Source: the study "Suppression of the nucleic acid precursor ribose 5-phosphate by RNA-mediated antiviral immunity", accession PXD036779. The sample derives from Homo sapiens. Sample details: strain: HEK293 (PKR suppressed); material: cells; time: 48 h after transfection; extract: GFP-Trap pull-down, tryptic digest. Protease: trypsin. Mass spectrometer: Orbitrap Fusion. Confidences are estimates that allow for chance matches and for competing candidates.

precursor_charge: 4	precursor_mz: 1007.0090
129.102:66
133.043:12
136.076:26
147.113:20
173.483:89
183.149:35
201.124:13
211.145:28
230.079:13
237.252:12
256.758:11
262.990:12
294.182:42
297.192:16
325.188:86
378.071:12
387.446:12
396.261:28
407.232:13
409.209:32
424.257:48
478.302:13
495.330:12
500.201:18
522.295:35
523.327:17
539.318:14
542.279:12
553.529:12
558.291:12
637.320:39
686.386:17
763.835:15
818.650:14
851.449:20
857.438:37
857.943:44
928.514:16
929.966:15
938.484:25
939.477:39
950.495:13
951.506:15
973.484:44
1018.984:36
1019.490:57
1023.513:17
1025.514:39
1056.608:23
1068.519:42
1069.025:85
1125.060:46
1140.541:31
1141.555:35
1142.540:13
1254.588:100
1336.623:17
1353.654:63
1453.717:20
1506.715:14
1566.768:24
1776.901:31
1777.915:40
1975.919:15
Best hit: LEKPALEFKPTDADSAYC[Carbamidomethyl]VLPLNVVNDSSTLDIDFK
Confidence: very strong
Modifications: carbamidomethylation on C18 | Explained intensity: 73% | Bond coverage: 19 of 35 | Precursor neutral mass: 4024.007 Da | Stretches of unproven order: L1-A5, L6-F8, P10-A16, Y17-C18, P21-L22, N23-V24, T30-L31
Annotated peaks: 129.102 (y_1-H2O), 133.043 (immonium C(cam)), 136.076 (immonium Y), 147.113 (y_1), 183.149 (LP-CO internal), 211.145 (LP internal), 230.079 (ND internal), 294.182 (y_2), 297.192 (KPA internal), 325.188 (PLN internal), 409.209 (y_3), 424.257 (PLNV internal), 500.201 (PTDAD internal), 522.295 (y_4), 523.327 (PLNVV internal), 539.318 (b_5), 558.291 (PALEF internal), 637.320 (y_5), 686.386 (PALEFK internal), 851.449 (y_7), 857.438 (b_16^2+), 857.943 (b_16^2+ 13C), 928.514 (b_8), 929.966 (b_17-H2O^2+), 938.484 (y_8), 1018.984 (b_18^2+), 1019.490 (b_18^2+ 13C), 1025.514 (y_9), 1056.608 (b_9), 1068.519 (b_19^2+), 1069.025 (b_19^2+ 13C), 1125.060 (b_20^2+), 1140.541 (y_10), 1254.588 (y_11), 1336.623 (y_12-NH3), 1353.654 (y_12), 1566.768 (y_14), 1776.901 (y_16), 1777.915 (y_16 13C)